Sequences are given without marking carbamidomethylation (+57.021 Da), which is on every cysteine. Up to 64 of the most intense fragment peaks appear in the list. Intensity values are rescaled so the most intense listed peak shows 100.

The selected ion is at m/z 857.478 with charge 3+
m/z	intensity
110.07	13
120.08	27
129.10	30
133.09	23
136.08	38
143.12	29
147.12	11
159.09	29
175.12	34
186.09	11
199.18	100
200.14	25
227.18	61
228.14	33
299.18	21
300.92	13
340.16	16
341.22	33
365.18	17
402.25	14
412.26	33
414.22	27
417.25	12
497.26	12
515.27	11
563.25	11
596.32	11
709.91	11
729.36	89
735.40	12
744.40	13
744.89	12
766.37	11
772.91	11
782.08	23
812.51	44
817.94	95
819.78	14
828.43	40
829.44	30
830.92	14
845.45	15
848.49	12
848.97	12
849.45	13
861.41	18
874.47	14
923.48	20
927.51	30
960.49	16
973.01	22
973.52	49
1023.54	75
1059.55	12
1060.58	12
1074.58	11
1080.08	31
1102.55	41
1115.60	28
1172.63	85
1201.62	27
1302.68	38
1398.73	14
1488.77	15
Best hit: IINALTVENHRPLVSIFEEGYR (90%)
PTMs: none | Chemical formula: C116H184N32O34 | Share of listed intensity explained: 41% | Organism: Brochothrix thermosphacta | Residues the ladder does not order: E8-Y21
Peak labels:
* 175.12 = y1 +R
* 923.48 = y15^2+
* 973.01 = y16^2+ +V
* 1023.54 = y17^2+ +T
* 1080.08 = y18^2+ +L
* 1115.60 = y19^2+ +A
* 1172.63 = y20^2+ +N
* 782.08 = y20^3+
* 819.78 = y21^3+ +I
* 227.18 = b2 +II
* 341.22 = b3 +N
* 412.26 = b4 +A
* 199.18 = a2
* 299.18 = int(INA)
* 110.07 = imm(H)
* 120.08 = imm(F)
* 136.08 = imm(Y)
* 973.52 = y16^2+ 13C

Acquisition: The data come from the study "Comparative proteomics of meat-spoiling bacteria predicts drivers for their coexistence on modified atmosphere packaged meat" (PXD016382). The protease used was trypsin. The peptide ions were fragmented by HCD; the mass spectrometer was Q Exactive HF-X.